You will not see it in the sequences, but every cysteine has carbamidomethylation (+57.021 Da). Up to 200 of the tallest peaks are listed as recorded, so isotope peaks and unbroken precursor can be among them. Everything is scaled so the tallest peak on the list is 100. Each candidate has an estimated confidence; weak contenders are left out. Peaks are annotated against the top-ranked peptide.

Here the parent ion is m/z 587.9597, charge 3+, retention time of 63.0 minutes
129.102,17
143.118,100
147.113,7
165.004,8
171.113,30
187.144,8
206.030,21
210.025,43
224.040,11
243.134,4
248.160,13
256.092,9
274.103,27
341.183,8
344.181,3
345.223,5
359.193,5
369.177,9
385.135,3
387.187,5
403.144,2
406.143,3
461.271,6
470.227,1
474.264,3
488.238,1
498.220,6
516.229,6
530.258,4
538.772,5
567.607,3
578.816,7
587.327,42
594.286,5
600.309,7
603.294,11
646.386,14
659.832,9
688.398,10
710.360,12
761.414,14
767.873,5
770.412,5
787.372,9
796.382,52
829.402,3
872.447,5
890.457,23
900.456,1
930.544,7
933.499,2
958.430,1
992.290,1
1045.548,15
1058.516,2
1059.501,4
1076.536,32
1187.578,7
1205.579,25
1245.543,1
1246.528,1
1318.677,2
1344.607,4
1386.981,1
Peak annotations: 147.113 y1 +K | 248.160 y2 +T | 461.271 y4 +NV | 646.386 y6 +GK | 761.414 y7 +D | 890.457 y8 +E | 1076.536 y9 +W | 538.772 y9++ | 1205.579 y10 +E | 603.294 y10++ | 659.832 y11++ +I | 710.360 y12++ +T | 767.873 y13++ +D | 796.382 y14++ +G | 171.113 b2 +AV | 129.102 y1-H2O | 872.447 y8-H2O | 1058.516 y9-H2O | 1059.501 y9-NH3 | 530.258 y9-NH3++ | 1187.578 y10-H2O | 594.286 y10-H2O++ | 787.372 y14-H2O++ | 143.118 a2 | 243.134 int IE | 256.092 int GDT-H2O | 274.103 int GDT | 344.181 int TIE | 387.187 int GDTI
Peptide matches: {"AVGDTIEWEDGKNVTK": "almost certain"}
Modified residues: none
Chemical formula: C76H120N20O28
Monoisotopic mass: 1760.8581 Da
Precursor mass error: -0.5 ppm
Matched intensity: 64%
Bond coverage: 12 of 15
Species: Caenorhabditis elegans
Measured neutral mass: 1760.857 Da
Probably co-isolated: KDELTLEGIR, charge 2, m/z 587.33; its peaks: 345.223 y3 | 474.264 y4 | 688.398 y6 | 1045.548 y9

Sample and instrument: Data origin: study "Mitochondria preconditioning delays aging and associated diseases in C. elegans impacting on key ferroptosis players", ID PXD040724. Taxonomy: Caenorhabditis elegans. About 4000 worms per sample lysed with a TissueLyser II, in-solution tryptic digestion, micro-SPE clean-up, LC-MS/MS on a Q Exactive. The digesting enzyme was trypsin. Source instrument: Q Exactive.